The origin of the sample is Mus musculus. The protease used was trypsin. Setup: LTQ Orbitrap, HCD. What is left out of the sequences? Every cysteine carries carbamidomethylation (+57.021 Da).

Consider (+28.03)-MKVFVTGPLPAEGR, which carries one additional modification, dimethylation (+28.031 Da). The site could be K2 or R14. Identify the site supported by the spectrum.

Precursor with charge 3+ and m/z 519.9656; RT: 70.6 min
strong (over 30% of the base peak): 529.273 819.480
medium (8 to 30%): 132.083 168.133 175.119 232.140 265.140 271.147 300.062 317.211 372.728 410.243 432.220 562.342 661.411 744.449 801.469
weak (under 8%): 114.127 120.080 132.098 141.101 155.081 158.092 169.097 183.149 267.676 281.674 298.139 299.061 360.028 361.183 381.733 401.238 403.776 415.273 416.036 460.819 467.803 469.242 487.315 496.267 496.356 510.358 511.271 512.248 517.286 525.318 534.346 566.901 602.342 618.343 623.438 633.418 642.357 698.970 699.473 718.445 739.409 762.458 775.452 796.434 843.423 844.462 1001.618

Site = K2; peptide = (+28.03)-MK(+28.03)VFVTGPLPAEGR. Fits K2, not R14: y5+ at 529.273, b4+ at 562.342 and b7+ at 819.480.

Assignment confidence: high
Assigned peaks:
| m/z | ion |
|---|---|
| 175.119 | y1+ |
| 232.140 | y2+ |
| 361.183 | y3+ |
| 432.220 | y4+ |
| 529.273 | y5+ |
| 265.140 | y5++ |
| 642.357 | y6+ |
| 739.409 | y7+ |
| 796.434 | y8+ |
| 415.273 | b3+ |
| 562.342 | b4+ |
| 281.674 | b4++ |
| 661.411 | b5+ |
| 762.458 | b6+ |
| 381.733 | b6++ |
| 819.480 | b7+ |
| 410.243 | b7++ |
| 158.092 | y1-NH3+ |
| 512.248 | y5-NH3+ |
| 744.449 | b6-H2O+ |
| 372.728 | b6-H2O++ |
| 801.469 | b7-H2O+ |
| 401.238 | b7-H2O++ |
| 132.083 | a1+ |
| 534.346 | a4+ |
| 633.418 | a5+ |
| 141.101 | internal PA-CO |
| 155.081 | internal GP |
| 169.097 | internal PA |
| 298.139 | internal PAE |
| 120.080 | imm. F |